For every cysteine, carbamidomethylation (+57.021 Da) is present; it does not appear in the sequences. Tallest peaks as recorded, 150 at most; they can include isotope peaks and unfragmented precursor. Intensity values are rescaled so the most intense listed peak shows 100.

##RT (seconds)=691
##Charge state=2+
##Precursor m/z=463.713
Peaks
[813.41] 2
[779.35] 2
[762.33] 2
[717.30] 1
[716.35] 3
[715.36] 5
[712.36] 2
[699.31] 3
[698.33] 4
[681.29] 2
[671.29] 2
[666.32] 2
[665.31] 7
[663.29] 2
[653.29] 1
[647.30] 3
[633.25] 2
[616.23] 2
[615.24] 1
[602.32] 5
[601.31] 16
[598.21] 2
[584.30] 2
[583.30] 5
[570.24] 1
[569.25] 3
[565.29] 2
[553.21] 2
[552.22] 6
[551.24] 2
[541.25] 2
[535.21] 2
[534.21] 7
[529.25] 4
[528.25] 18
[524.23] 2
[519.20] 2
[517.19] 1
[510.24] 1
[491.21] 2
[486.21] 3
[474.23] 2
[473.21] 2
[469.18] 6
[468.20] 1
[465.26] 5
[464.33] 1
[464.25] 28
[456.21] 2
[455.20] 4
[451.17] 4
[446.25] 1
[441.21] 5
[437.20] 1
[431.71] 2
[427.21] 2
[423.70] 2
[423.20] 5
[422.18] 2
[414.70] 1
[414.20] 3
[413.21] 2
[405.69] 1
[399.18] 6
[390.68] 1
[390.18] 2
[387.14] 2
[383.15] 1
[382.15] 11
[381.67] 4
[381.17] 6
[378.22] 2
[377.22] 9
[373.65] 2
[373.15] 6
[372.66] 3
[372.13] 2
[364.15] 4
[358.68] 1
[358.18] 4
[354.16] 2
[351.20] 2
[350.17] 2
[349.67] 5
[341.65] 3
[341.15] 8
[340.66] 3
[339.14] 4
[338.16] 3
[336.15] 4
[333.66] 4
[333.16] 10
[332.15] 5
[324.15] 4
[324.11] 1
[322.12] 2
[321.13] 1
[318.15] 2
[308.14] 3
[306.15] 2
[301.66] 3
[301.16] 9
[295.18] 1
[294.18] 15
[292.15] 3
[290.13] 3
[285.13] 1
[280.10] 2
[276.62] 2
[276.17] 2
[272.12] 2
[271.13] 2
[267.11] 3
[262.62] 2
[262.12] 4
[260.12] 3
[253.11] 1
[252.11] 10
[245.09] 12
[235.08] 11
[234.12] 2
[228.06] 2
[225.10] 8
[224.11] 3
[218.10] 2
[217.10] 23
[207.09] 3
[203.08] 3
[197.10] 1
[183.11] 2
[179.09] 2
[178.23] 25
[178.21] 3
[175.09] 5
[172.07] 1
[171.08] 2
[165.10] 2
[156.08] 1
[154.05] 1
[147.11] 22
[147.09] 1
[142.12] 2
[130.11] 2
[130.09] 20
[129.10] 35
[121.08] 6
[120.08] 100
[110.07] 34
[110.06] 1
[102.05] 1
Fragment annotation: 147.11: y1, 294.18: y2, 441.21: y3, 528.25: y4, 665.31: y5, 333.16: y5(2+), 779.35: y6, 390.18: y6(2+), 262.12: b2, 399.18: b3, 486.21: b4, 633.25: b5, 129.10: y1-18, 130.09: y1-17, 276.17: y2-18, 377.22: y3-64, 464.25: y4-64, 510.24: y4-18, 601.31: y5-64, 647.30: y5-18, 301.16: y5-64(2+), 324.15: y5-18(2+), 715.36: y6-64, 762.33: y6-17, 358.18: y6-64(2+), 245.09: b2-17, 381.17: b3-18, 382.15: b3-17, 468.20: b4-18, 469.18: b4-17, 569.25: b5-64, 615.24: b5-18, 616.23: b5-17, 234.12: a2, 431.71: parent-64(2+), 455.20: parent-17(2+), 197.10: int. HS-28, 207.09: int. HS-18, 224.11: int. NH-28, 225.10: int. HS, 252.11: int. NH, 321.13: int. NHS-18, 339.14: int. NHS, 372.13: int. HSM(ox), 519.20: int. HSM(ox)F, 110.07: imm H, 120.08: imm F, 121.08: imm F 13C, 130.11: y1-18 13C, 253.11: int. NH 13C, 295.18: y2 13C, 301.66: y5-64(2+) 13C, 333.66: y5(2+) 13C, 358.68: y6-64(2+) 13C, 378.22: y3-64 13C, 383.15: b3-17 13C, 390.68: y6(2+) 13C, 465.26: y4-64 13C, 529.25: y4 13C, 602.32: y5-64 13C, 666.32: y5 13C, 716.35: y6-64 13C
Best match: FNHSM(ox)FK (99%)
Modified residues: oxidation on M5
Chemical formula: C42H59N11O11S
Matched intensity: 65%
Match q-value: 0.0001
Order not shown by the fragments: none

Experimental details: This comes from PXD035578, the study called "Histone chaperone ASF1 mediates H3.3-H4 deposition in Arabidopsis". In terms of species, the sample is from Arabidopsis thaliana. Recorded for this sample: strain: Col-0; method: IP-MS, 140 min gradient, Orbitrap. Protease: trypsin. The technique used to fragment the peptides was HCD.